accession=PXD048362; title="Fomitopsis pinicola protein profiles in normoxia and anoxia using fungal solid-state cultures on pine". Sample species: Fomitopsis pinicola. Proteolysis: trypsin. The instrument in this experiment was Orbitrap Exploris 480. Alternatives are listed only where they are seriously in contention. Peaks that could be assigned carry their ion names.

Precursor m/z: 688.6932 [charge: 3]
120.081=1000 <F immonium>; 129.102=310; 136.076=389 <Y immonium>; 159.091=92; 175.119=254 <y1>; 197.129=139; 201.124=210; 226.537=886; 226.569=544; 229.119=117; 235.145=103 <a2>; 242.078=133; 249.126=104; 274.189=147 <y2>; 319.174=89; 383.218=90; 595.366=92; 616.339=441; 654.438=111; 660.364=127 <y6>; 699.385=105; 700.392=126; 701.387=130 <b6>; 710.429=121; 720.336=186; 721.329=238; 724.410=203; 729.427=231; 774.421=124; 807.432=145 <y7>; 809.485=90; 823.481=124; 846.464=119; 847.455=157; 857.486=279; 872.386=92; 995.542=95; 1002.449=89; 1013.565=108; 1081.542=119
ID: VYEPVLVAGEEAFSAIDVR
Estimated confidence: strong
Precursor error: +0.1 ppm | Intensity explained: 28% | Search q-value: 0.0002 | Neutral mass: 2063.058 Da | Residues whose order the peaks leave open: V1-L6, V7-A12, S14-D17